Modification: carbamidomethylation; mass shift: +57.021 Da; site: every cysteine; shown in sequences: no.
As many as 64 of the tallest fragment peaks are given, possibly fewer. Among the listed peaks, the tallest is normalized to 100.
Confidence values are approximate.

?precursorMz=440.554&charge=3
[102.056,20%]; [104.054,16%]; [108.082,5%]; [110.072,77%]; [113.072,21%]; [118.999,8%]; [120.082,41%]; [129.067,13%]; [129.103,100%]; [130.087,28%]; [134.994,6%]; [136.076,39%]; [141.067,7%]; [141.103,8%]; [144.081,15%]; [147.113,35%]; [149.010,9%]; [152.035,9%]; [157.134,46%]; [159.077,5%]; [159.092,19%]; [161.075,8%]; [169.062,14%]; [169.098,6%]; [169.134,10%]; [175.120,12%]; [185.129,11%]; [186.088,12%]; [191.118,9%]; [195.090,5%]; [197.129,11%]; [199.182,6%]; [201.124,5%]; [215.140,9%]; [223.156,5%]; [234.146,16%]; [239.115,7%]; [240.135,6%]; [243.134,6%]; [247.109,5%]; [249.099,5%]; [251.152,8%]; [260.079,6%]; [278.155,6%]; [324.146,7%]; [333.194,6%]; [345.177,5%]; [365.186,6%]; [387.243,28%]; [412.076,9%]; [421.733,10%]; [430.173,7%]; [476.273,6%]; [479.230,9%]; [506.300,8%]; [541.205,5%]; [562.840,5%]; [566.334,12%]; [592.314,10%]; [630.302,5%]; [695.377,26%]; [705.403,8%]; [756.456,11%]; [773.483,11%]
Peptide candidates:
1) GQYEHLINSMK | 99%
Chemical formula: C57H90N16O18S; Theoretical neutral mass: 1318.6340 Da; Share of listed intensity explained: 44%; Cleavages seen: 8 of 10; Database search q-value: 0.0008; Residues whose order the peaks leave open: G1-Q2, Y3-E4
What each peak is: 129.103: y1-H2O+; 110.072: Imm-H; 136.076: Imm-Y; 147.113: y1+; 130.087: y1-NH3+; 102.056: Imm-E; 104.054: Imm-M; 169.062: b2-NH3+; 186.088: b2+; 592.314: y5+; 421.733: y7++; 479.230: y4+; 705.403: y6+; 430.173: int. YEH; 278.155: y2+; 365.186: y3+

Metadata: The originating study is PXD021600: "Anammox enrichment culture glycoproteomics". Species in the dataset: Candidatus Kuenenia stuttgartensis and Candidatus Brocadia sapporoensis. Sample conditions: material: enrichment culture biomass. Proteolysis was carried out with trypsin. How were the spectra acquired? On Q Exactive, using HCD.